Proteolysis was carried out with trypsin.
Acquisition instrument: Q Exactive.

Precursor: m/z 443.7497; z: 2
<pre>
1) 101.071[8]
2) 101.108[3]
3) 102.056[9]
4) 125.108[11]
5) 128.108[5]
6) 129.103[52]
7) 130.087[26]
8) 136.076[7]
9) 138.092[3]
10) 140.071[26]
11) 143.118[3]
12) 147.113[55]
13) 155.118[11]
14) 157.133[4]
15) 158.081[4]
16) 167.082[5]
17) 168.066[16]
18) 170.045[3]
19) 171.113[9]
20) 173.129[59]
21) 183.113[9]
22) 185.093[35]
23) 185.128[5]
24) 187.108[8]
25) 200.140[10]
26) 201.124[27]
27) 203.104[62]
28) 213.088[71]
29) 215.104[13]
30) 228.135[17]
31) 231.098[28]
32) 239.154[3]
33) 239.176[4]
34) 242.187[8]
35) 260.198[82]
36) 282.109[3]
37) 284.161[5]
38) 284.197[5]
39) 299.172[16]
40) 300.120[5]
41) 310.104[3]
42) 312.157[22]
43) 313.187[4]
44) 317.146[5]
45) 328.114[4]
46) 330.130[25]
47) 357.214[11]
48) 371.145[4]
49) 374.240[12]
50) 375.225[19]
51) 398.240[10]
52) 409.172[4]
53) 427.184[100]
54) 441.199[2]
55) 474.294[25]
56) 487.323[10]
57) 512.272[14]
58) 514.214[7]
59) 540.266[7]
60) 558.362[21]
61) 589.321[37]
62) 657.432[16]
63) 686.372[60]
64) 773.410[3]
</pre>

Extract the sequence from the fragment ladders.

Precursor (2+) at m/z 443.7497: neutral mass 885.485 Da.

Reading from the C-terminal end, the y series starts at water plus a proton (19.018):
y1 147.113: +128.095 = K
y2 260.198: +113.085 = L/I
y3 375.225: +115.027 = D
y4 474.294: +99.069 = V
y5 589.321: +115.027 = D
y6 686.372: +97.051 = P
y7 773.410: +87.038 = S
Subtracting the last y ion from MH+: 113.08 = L/I

In the b series, reading runs from the N-terminus and begins at a proton (1.007):
b2 201.124: +200.117 = a gap, perhaps L/I + S, or T + V
b ion 512.272: +311.148 = a stretch that the mass alone does not identify
MH+ - H2O - last b ion: 356.21 = a stretch that the mass alone does not identify

Peptide: LSPDVDLK | calculated mass: 885.481 Da. Note that the steps do not separate L from I.

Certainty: 0.99
Marked peaks:
101.11 imm K
129.10 y1-H2O
130.09 y1-NH3
147.11 y1
173.13 a2
183.11 b2-H2O
201.12 b2
242.19 y2-H2O
260.20 y2
282.11 int SPD-H2O
300.12 int SPD
312.16 int PDV
330.13 int DVD
357.21 y3-H2O
375.23 y3
427.18 int PDVD
474.29 y4
512.27 b5
540.27 int PDVDL
589.32 y5
686.37 y6
773.41 y7
Looks chimeric with: TEVALNIK, 2+, precursor 444.26. Ions: b2 231.10, y3 374.24, y4 487.32, y5 558.36, y6 657.43